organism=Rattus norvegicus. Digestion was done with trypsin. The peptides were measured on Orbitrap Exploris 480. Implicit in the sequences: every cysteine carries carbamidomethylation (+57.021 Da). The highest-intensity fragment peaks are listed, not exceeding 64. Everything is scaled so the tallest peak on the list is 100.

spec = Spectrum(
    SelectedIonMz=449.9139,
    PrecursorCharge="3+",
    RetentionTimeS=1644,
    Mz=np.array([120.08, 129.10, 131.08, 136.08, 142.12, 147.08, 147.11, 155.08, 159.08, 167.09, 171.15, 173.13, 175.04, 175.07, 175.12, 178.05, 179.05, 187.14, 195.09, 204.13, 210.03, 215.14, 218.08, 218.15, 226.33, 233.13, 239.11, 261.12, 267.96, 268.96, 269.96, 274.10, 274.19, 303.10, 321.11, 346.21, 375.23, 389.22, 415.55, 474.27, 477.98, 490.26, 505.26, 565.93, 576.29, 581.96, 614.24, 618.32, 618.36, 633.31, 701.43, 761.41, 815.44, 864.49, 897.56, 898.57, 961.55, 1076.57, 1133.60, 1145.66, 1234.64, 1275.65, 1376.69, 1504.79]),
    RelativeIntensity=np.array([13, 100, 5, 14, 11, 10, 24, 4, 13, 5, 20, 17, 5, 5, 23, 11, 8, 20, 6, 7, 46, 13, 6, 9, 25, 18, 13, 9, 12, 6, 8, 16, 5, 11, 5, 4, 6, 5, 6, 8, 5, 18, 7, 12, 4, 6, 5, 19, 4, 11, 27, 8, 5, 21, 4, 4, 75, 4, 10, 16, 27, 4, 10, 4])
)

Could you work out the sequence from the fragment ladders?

A neutral mass of 1346.720 Da follows from the precursor at m/z 449.9139 with charge 3+.

y ladder, starting at 19.018 for water plus a proton, read from the C-terminus:
y1 147.11: +128.09 = K
y2 218.15: +71.04 = A
y3 346.21: +128.06 = Q
y4 474.27: +128.06 = Q
y6 701.43: +227.16 = a gap consistent with K + V
y7 864.49: +163.06 = Y
y8 961.55: +97.06 = P
y9 1076.57: +115.02 = D
y10 1133.60: +57.03 = G
y11 1234.64: +101.04 = T
What is left from the last y ion to MH+: 113.09 = L/I

Combined: LTGDPY[227.16 Da]QQAK. These steps give only the mass of each gap. I and L are not distinguished.

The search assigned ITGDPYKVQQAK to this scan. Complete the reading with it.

KV weighs 227.163, for the gap of 227.16.
The peptide's calculated mass is 1346.719 Da.

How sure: 99%
Peaks accounted for:
129.10: y1-H2O
961.55: y8
701.43: y6
1234.64: y11
147.11: y1
864.49: y7
187.14: a2
274.10: int(TGD)
136.08: immonium Y
215.14: b2
1133.60: y10
218.15: y2
474.27: y4
389.22: int(PYK)
1076.57: y9
346.21: y3